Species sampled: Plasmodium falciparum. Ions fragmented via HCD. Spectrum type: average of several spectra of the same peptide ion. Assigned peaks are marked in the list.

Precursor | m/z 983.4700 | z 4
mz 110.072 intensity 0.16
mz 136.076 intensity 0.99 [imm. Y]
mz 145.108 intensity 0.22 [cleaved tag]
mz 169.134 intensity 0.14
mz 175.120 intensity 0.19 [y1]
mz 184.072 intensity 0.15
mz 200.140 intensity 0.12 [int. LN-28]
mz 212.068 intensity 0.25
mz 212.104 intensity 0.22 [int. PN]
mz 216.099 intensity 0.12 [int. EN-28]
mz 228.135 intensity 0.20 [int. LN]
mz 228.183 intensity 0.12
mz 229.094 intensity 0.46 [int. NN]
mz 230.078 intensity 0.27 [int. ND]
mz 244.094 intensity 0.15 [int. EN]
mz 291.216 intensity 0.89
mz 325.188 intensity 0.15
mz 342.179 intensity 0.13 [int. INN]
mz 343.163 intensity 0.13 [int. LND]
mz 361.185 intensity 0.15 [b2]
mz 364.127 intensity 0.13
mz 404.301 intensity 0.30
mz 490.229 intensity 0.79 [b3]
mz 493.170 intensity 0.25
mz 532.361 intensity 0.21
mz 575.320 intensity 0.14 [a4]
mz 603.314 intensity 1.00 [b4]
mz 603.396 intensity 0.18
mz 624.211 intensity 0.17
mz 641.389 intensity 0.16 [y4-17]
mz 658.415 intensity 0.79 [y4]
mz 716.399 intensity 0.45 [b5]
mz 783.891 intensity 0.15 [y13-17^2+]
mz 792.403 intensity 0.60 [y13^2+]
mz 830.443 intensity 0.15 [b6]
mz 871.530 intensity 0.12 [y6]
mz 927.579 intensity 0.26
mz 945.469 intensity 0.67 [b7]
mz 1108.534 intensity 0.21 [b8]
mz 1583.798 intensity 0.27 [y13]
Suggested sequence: (itraq4)-SEELLNDYINNIDDNNNNVPNGGEEENVPNK(itraq4)R
Match confidence: 0.90
PTMs: an iTRAQ 4-plex tag on the N-terminus and an iTRAQ 4-plex tag on K31
Elemental formula: C157[13C]6H256N48[15N]2O63
Bond coverage: 11 of 31
Order not shown by the fragments: S1-E2, I9-V19, P20-E26, N27-V28, P29-K31